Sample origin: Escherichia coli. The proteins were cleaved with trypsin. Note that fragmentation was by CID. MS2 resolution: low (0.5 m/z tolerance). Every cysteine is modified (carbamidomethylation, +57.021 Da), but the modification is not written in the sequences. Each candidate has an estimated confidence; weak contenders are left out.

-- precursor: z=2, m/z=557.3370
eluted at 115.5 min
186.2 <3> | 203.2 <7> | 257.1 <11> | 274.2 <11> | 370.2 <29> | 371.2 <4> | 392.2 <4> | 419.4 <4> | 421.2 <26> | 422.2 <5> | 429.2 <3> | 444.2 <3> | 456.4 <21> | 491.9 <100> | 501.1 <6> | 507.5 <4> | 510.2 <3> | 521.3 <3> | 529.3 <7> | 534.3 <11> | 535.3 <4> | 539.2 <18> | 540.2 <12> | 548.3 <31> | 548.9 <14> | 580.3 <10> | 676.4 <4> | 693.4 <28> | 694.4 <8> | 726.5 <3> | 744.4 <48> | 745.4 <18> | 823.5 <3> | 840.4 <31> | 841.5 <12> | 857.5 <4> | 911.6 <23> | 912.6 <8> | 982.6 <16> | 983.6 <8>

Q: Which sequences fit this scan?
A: NAALPILFAAL
Match probability: 99%

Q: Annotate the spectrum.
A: 744.4 (y7), 840.4 (b8), 548.3 (precursor-18^2), 370.2 (b4), 693.4 (b7), 421.2 (y4), 911.6 (b9), 745.4 (y7 iso1), 982.6 (b10), 841.5 (b8 iso1), 274.2 (y3), 257.1 (b3), 534.3 (y5), 580.3 (b6), 983.6 (b10 iso1), 912.6 (b9 iso1), 694.4 (b7 iso1), 203.2 (y2), 422.2 (y4 iso1), 857.5 (y8), 371.2 (b4 iso1), 676.4 (b7-17), 535.3 (y5 iso1), 823.5 (b8-17), 726.5 (y7-18)

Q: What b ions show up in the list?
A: b3, b4, b6, b7, b8, b9 and b10.

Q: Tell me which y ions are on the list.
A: y2, y3, y4, y5, y7 and y8.